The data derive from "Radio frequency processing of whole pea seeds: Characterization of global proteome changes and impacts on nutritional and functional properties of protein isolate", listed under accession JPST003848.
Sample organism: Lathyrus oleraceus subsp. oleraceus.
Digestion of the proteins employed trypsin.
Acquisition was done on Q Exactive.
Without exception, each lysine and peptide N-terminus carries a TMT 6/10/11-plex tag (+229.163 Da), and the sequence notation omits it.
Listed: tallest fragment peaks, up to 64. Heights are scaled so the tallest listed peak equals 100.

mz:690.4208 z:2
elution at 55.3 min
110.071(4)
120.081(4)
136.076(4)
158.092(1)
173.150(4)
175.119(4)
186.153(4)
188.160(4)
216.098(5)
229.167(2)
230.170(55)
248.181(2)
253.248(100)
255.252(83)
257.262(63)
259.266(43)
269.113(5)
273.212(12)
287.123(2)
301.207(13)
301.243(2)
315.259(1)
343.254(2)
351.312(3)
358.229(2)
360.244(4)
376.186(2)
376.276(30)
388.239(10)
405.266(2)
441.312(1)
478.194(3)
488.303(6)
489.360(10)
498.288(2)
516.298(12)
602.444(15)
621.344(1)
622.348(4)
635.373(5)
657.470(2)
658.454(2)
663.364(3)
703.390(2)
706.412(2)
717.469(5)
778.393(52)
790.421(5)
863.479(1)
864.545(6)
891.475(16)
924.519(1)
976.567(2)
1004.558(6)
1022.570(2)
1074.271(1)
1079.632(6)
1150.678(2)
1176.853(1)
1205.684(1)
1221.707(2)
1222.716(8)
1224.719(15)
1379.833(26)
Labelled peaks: {"230.170": "whole tag", "778.393": "b5", "376.276": "y1", "1379.833": "p", "891.475": "b6", "602.444": "y3", "301.207": "b1", "516.298": "b3", "273.212": "a1", "489.360": "y2", "388.239": "b2", "864.545": "y5", "1004.558": "b7", "488.303": "a3", "1079.632": "y7", "635.373": "a4", "717.469": "y4", "360.244": "a2", "120.081": "Imm-F", "663.364": "b4", "478.194": "int(SQFD)", "498.288": "b3-H2O", "976.567": "a7", "376.186": "int(FDL)", "863.479": "a6"}
Peptide call: ASQFDLIK
Confidence: high, 99%
Lower-ranked matches: none close
PTMs: only the fixed ones | Formula: C58[13C]8H108N12[15N]2O17 | Intensity explained: 43% | Cleavages seen: 7 of 7